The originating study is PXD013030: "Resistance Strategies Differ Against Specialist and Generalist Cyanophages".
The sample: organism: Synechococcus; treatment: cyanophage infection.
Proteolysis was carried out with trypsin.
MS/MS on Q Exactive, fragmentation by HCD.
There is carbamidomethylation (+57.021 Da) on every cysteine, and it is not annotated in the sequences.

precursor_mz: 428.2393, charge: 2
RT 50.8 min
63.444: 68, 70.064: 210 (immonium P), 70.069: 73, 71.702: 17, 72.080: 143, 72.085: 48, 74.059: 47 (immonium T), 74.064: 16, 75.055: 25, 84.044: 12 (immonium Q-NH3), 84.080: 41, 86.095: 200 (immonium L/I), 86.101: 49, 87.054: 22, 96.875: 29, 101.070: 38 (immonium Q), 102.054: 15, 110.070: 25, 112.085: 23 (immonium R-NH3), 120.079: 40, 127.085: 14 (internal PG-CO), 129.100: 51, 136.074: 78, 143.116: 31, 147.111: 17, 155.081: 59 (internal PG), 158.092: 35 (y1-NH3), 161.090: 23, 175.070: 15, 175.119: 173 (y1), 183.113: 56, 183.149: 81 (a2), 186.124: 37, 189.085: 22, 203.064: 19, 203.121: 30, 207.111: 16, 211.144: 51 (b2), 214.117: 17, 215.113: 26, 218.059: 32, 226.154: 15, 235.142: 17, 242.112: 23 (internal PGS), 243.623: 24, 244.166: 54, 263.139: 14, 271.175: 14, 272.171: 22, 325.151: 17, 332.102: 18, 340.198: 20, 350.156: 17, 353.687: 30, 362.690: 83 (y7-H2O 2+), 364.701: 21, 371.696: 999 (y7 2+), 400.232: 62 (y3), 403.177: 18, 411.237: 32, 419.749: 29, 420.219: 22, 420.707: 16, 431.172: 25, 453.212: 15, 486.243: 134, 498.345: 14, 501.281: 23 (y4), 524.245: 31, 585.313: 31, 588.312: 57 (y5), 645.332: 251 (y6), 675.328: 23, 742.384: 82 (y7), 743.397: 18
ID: LPGSTPQR (prob. 99%)
Monoisotopic mass: 854.4610 Da | Precursor error: +3.5 ppm | Backbone bonds with an ion: 6 of 7 | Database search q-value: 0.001 | Specificity: one end was not made by the enzyme | Residues whose order the peaks leave open: P6-Q7